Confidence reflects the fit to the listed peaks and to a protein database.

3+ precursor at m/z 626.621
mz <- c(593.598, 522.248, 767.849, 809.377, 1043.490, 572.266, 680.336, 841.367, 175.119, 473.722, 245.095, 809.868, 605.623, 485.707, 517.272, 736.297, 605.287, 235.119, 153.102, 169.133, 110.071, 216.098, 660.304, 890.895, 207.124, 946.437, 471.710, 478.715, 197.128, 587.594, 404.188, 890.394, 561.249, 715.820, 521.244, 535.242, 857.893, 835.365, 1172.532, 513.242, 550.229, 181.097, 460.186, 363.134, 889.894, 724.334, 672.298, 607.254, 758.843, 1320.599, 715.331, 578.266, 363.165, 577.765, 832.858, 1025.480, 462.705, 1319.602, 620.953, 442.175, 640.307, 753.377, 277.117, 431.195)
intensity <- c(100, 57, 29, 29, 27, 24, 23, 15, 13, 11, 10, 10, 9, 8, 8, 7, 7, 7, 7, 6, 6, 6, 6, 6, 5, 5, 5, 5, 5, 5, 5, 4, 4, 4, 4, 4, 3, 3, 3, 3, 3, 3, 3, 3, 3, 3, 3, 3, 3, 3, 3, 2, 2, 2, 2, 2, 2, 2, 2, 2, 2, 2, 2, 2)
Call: VPM[Oxidation]SQFEPHEYLNDR (very strong)
Cleavages seen: 13 of 14 | Protein match: Aconitate hydratase, mitochondrial (CHLRE_01g042750v5, A0A2K3E7I5) | Protein positions: 61-75 | Taxon: Chlamydomonas reinhardtii | Neutral mass: 1876.841 Da | Stretches of unproven order: N13-D14
Assignments: 110.071 imm(H), 169.133 a2, 175.119 y1, 197.128 b2, 207.124 int. PH-CO, 216.098 int. SQ, 235.119 int. PH, 245.095 int. PM[Oxidation], 277.117 int. FE, 363.134 int. M[Oxidation]SQ, 363.165 int. SQF, 404.188 y3, 431.195 b4, 460.186 int. PM[Oxidation]SQ, 473.722 y7²⁺, 513.242 y8-H2O²⁺, 517.272 y4, 522.248 y8²⁺, 535.242 b9²⁺, 561.249 y13³⁺, 577.765 y9-H2O²⁺, 578.266 y9-H2O²⁺ isotope, 593.598 y14³⁺, 605.287 p-CH4SO³⁺, 605.623 p-CH4SO³⁺ isotope, 607.254 int. PM[Oxidation]SQF, 640.307 int. PHEYL, 660.304 y10²⁺, 680.336 y5, 715.331 y11-H2O²⁺, 715.820 y11-NH3²⁺, 724.334 y11²⁺, 736.297 int. PM[Oxidation]SQFE, 758.843 y12-H2O²⁺, 767.849 y12²⁺, 809.377 y6, 832.858 y13-NH3²⁺, 835.365 b7, 841.367 y13²⁺, 857.893 y14-CH4SO²⁺, 889.894 y14²⁺, 890.394 y14²⁺ isotope, 890.895 y14²⁺ 2nd isotope, 946.437 y7, 1025.480 y8-H2O, 1043.490 y8, 1172.532 y9, 1319.602 y10, 1320.599 y10 isotope

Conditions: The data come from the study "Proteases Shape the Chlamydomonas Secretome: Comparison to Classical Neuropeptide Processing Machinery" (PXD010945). The sample analysed here came from Chlamydomonas reinhardtii. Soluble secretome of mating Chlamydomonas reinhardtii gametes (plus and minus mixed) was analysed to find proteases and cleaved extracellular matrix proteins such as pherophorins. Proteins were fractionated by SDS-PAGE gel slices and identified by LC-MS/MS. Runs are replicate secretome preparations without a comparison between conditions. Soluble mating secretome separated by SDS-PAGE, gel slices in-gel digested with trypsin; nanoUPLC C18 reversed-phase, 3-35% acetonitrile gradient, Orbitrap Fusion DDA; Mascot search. Sample details: material: soluble secretome of mating gametes; extract: SDS-PAGE gel slice, tryptic digest. Digestion: trypsin. Spectrometer: Orbitrap Fusion.